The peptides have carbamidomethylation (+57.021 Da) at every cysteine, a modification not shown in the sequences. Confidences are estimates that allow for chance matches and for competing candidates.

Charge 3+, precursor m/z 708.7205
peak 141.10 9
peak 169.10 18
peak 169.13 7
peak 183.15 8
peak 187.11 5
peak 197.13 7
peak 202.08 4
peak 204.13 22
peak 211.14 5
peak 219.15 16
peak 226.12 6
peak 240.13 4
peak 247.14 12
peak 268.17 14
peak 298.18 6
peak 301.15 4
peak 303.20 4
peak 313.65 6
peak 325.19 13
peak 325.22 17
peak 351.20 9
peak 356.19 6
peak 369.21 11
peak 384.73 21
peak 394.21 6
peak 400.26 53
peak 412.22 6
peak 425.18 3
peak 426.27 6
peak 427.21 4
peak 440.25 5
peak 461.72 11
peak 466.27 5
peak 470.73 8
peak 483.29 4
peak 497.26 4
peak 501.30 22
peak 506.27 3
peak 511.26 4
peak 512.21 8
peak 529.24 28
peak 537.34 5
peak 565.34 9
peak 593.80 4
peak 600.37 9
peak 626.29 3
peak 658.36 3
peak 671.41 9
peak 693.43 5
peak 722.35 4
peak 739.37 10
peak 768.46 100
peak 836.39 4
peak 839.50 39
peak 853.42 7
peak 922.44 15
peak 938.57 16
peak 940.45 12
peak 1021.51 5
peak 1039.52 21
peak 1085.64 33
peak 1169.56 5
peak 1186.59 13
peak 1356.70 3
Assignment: DKNGNPLNSVFVAPAVTPVKG (confidence 99%)
Chemical formula: C95H154N26O29
Bonds covered: 15 of 20
Marked peaks:
peak 141.10 9 "AP-CO internal"
peak 169.10 18 "AP internal"
peak 169.13 7 "PV-CO internal"
peak 183.15 8 "PL-CO internal"
peak 187.11 5 "y2-NH3+"
peak 197.13 7 "PV internal"
peak 202.08 4 "NS internal"
peak 204.13 22 "y2+"
peak 211.14 5 "PL internal"
peak 219.15 16 "VF-CO internal"
peak 226.12 6 "b2-H2O+"
peak 240.13 4 "APA internal"
peak 247.14 12 "VF internal"
peak 268.17 14 "VAP internal"
peak 298.18 6 "VTP internal"
peak 301.15 4 "NSV internal"
peak 303.20 4 "y3+"
peak 313.65 6 "b6++"
peak 325.19 13 "NPL internal"
peak 325.22 17 "PVK internal"
peak 351.20 9 "n/a"
peak 356.19 6 "n/a"
peak 369.21 11 "PAVT internal"
peak 384.73 21 "y8++"
peak 394.21 6 "n/a"
peak 400.26 53 "y4+"
peak 412.22 6 "PLNS internal"
peak 425.18 3 "n/a"
peak 426.27 6 "TPVK internal"
peak 427.21 4 "b8++"
peak 440.25 5 "n/a"
peak 461.72 11 "b9-H2O++"
peak 466.27 5 "PAVTP internal"
peak 470.73 8 "b9++"
peak 483.29 4 "y5-H2O+"
peak 497.26 4 "n/a"
peak 501.30 22 "y5+"
peak 506.27 3 "n/a"
peak 511.26 4 "b10-H2O++"
peak 512.21 8 "b5-NH3+"
peak 529.24 28 "b5+"
peak 537.34 5 "n/a"
peak 565.34 9 "PAVTPV internal"
peak 593.80 4 "b11++"
peak 600.37 9 "y6+"
peak 626.29 3 "b6+"
peak 658.36 3 "PLNSVF internal"
peak 671.41 9 "y7+"
peak 693.43 5 "n/a"
peak 722.35 4 "b7-NH3+"
peak 739.37 10 "b7+"
peak 768.46 100 "y8+"
peak 836.39 4 "b8-NH3+"
peak 839.50 39 "y9+"
peak 853.42 7 "b8+"
peak 922.44 15 "b9-H2O+"
peak 938.57 16 "y10+"
peak 940.45 12 "b9+"
peak 1021.51 5 "b10-H2O+"
peak 1039.52 21 "b10+"
peak 1085.64 33 "y11+"
peak 1169.56 5 "b11-NH3+"
peak 1186.59 13 "b11+"
peak 1356.70 3 "b13+"

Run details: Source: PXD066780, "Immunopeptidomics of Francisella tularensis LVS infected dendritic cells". Proteolytic digestion was not part of the sample preparation. Run on Q Exactive.